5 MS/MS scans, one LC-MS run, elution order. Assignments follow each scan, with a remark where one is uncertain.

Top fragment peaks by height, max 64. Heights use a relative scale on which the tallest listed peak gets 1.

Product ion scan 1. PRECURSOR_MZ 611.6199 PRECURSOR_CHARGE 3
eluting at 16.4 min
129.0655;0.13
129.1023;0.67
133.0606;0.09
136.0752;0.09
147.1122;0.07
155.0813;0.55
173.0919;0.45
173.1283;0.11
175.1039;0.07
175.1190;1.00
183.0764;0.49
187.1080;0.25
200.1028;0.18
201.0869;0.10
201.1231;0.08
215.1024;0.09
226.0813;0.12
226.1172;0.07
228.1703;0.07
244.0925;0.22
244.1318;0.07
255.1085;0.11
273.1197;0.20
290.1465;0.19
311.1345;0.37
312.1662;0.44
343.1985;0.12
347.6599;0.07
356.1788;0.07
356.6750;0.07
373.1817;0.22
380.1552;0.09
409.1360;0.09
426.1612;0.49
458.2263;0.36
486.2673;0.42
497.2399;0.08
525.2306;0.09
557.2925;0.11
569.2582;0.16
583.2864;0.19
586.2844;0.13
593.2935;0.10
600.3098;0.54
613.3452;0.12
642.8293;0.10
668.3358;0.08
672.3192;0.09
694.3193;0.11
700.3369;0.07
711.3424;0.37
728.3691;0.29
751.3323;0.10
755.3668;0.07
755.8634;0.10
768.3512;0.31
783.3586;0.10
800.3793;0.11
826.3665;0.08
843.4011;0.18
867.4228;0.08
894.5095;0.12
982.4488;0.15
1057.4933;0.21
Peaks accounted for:
  175.12 y1+
  183.08 b2-H2O+
  426.16 b4-H2O+
  173.09 a2+
  311.13 b3-H2O+
  458.23 int(DVKD)
  768.35 b7-H2O+
  1057.49 b9+
  273.12 y2-NH3+
  290.15 y2+
  843.40 y14-H2O++
  343.20 int(DVK)
  201.09 b2+
  525.23 b5-H2O+
  867.42 b8-H2O+
Likeliest peptide: EAQDVKDVD(+57.02)QNLMDR (less likely) / EAQDVKD(+57.02)VDQNLMDR (less likely) / EAQDVK(+57.02)DVDQNLMDR (less likely)
These differ only in where the modification sits.

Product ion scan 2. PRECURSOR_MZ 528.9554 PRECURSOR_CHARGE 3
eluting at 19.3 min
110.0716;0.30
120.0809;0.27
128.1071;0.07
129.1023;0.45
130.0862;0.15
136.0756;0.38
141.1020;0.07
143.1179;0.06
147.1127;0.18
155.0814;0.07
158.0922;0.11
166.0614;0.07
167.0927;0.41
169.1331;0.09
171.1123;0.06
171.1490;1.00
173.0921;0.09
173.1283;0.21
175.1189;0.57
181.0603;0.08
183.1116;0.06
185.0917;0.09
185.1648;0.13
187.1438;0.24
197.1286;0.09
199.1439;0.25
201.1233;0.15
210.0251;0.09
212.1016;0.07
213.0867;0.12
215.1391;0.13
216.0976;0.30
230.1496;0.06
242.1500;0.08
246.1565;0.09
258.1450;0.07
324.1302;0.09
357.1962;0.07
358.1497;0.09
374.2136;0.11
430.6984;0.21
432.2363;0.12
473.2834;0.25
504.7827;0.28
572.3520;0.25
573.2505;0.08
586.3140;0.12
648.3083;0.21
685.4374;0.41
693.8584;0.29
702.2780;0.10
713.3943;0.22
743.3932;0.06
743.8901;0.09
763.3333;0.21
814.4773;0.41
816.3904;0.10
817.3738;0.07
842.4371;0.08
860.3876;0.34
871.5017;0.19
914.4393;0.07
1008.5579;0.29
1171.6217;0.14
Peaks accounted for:
  171.15 a2+
  175.12 y1+
  814.48 y7+
  685.44 y6+
  136.08 Imm-Y
  216.10 int(SQ)
  110.07 Imm-H
  693.86 y11++
  1008.56 y8+
  504.78 y8++
  572.35 y5+
  199.14 b2+
  473.28 y4+
  1171.62 y9+
  586.31 y9++
  158.09 y1-NH3+
  374.21 y3+
  246.16 y2+
  324.13 int(H(+57.02)E)
  358.15 int(YH(+57.02))
  743.89 y12++ 13C
  743.39 y12++
Likeliest peptide: VVSQYH(+57.02)ELVVQAR (about even) / VVSQYHE(+57.02)LVVQAR (less likely)
These differ only in where the modification sits.

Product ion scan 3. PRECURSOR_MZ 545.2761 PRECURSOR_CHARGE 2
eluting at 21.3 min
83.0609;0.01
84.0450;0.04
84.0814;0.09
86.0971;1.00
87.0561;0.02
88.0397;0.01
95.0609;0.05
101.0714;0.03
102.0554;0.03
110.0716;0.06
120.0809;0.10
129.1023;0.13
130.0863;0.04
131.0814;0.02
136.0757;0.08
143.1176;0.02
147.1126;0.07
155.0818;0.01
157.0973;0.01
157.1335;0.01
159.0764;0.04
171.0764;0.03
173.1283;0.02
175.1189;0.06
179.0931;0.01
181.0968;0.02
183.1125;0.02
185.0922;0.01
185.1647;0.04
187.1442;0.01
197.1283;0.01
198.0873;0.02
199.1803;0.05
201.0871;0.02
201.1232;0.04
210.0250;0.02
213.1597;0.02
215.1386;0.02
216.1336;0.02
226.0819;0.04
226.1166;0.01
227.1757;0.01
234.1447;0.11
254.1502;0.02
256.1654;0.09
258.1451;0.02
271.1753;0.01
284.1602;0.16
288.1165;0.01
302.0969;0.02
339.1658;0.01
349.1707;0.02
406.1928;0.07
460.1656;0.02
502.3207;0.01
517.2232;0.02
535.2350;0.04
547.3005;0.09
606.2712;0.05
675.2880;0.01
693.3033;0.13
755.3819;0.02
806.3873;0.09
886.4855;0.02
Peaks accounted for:
  86.10 Imm-L/I
  284.16 b3+
  693.30 y7+
  129.10 y1-H2O+
  234.14 y2+
  806.39 y8+
  84.08 Imm-K-NH3
  256.17 a3+
  406.19 y4+
  147.11 y1+
  199.18 int(II-CO)
  606.27 y6+
  130.09 y1-NH3+
  84.05 Imm-E-H2O
  535.24 y5+
  159.08 int(SA)
  201.12 int(IS)
  102.06 Imm-E
  171.08 b2+
  216.13 y2-H2O+
  173.13 int(IS-CO)
  183.11 int(IS-H2O)
  131.08 int(SA-CO)
  349.17 y3+
  201.09 int(AE)
  302.10 int(EGD)
  517.22 y5-H2O+
  675.29 y7-H2O+
  288.12 int(SAE)
  227.18 int(II)
  88.04 Imm-D
Likeliest peptide: (+27.99)-AAIISAEGDSK (highly likely)
PTMs: formylation on the N-terminus
Intensity explained: 73%
Species: Homo sapiens
Residues whose order the peaks leave open: A1-A2

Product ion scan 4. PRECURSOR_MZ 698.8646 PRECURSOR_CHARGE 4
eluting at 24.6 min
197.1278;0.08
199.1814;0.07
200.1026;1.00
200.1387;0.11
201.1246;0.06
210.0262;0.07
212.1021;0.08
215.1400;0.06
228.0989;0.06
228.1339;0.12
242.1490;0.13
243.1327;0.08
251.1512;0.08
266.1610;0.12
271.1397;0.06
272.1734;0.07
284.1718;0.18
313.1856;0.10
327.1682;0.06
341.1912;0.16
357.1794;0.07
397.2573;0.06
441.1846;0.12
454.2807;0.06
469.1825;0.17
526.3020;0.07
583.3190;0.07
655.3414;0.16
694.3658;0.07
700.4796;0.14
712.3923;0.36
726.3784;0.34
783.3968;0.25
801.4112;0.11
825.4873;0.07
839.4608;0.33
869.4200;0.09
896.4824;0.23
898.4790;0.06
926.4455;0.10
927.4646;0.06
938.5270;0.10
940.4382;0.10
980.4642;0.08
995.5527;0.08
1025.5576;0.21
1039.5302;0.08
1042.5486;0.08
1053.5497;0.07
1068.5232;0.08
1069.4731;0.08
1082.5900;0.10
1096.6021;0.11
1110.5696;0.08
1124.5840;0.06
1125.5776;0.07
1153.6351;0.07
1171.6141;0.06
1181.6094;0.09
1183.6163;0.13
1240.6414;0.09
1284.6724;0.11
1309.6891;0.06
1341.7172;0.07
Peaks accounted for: no assignments
Likeliest peptide: not identified

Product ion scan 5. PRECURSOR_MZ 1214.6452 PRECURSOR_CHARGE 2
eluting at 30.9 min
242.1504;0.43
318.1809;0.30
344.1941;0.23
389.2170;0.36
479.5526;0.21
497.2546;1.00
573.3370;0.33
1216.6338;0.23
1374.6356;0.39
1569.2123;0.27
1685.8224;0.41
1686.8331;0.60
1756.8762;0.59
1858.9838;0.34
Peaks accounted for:
  497.25 y4+
  1686.83 y16+ 13C
  1756.88 y17+
  242.15 int(GLA)
  1685.82 y16+
  389.22 b4+
  573.34 b6+
  318.18 b3+
Likeliest peptide: FGLALAVAGGVVNSALYNVDAGH(+57.02)R (less likely)

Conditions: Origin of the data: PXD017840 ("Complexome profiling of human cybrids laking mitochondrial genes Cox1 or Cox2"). Species: Homo sapiens. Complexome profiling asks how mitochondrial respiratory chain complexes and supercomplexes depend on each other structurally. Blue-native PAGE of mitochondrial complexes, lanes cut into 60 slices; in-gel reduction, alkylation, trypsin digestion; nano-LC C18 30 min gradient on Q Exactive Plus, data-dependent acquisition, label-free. Recorded for this sample: run type: fraction series; strain: 143B osteosarcoma-derived cybrid; genotype: lacking mitochondrial MT-CO1 (Cox1); extract: blue-native gel slice, in-gel tryptic digest; fraction: 37. enzyme=trypsin. For these spectra the fragmentation method was HCD.